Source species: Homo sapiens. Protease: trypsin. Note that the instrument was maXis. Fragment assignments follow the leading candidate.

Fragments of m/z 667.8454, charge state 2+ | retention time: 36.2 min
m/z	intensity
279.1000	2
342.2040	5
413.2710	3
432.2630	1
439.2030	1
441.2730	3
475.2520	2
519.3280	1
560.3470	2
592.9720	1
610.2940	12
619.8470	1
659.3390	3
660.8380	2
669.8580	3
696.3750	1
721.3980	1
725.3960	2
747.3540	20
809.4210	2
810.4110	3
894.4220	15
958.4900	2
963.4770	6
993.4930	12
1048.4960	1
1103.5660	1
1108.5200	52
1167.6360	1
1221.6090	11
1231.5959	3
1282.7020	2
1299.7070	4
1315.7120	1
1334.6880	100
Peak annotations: y5 = 610.29, y6 +H = 747.35, y7 +F = 894.42, y8 +V = 993.49, y9 +D = 1108.52, y10 +I = 1221.61, b3 +LID = 342.20, b4 +V = 441.27, b6 +FH = 725.40, b9 +QYS = 1103.57, y7-NH3²⁺ = 439.20, precursor-NH3²⁺ = 659.34, precursor = 1334.69
Proposed peptide: LIDVFHQYSGR - 0.99
Precursor error: -1.2 ppm
Matched intensity: 84%
Cleavages seen: 7 of 10
Source protein: Protein S100-B (S100B, P04271)
Protein positions: 11-21
Taxon: Homo sapiens
Peptide ends: one end was not made by the enzyme
Order not fixed by the main ion series: Q7-S9, G10-R11